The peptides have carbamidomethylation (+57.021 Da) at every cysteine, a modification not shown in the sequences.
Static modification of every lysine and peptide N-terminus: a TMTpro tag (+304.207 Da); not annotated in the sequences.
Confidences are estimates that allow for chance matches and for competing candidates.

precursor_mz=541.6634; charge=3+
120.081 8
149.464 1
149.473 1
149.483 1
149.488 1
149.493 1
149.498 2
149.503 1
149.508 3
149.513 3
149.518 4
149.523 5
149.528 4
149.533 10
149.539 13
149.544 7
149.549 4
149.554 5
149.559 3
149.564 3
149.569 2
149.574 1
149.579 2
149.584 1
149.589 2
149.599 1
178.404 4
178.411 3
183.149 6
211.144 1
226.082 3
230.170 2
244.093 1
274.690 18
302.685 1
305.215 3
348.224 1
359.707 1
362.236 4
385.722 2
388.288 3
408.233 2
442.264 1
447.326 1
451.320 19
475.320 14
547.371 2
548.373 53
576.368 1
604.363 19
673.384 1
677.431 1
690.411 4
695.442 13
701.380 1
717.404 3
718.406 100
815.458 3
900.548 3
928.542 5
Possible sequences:
* GLENPLFPK (very high, 99%)
Elemental formula: C64[13C]14H125N13[15N]4O19
Mass error: -0.3 ppm
Cleavages seen: 8 of 8
Precursor neutral mass: 1621.968 Da
Explained peaks:
| m/z | ion |
|---|---|
| 120.081 | F immonium |
| 183.149 | internal PL-CO |
| 211.144 | internal PL |
| 226.082 | internal EN-H2O |
| 244.093 | internal EN |
| 274.690 | y2 2+ |
| 305.215 | tag ion |
| 348.224 | y3 2+ |
| 362.236 | b1 |
| 447.326 | a2 |
| 451.320 | y1 |
| 475.320 | b2 |
| 548.373 | y2 |
| 576.368 | a3 |
| 604.363 | b3 |
| 677.431 | y3-H2O |
| 690.411 | a4 |
| 695.442 | y3 |
| 701.380 | b4-NH3 |
| 718.406 | b4 |
| 815.458 | b5 |
| 900.548 | a6 |
| 928.542 | b6 |

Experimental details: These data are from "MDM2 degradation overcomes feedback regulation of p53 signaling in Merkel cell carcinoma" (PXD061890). Sample species: Homo sapiens. Proteolytic enzyme: trypsin. The measurements used Orbitrap Fusion Lumos as the mass spectrometer and HCD for fragmentation.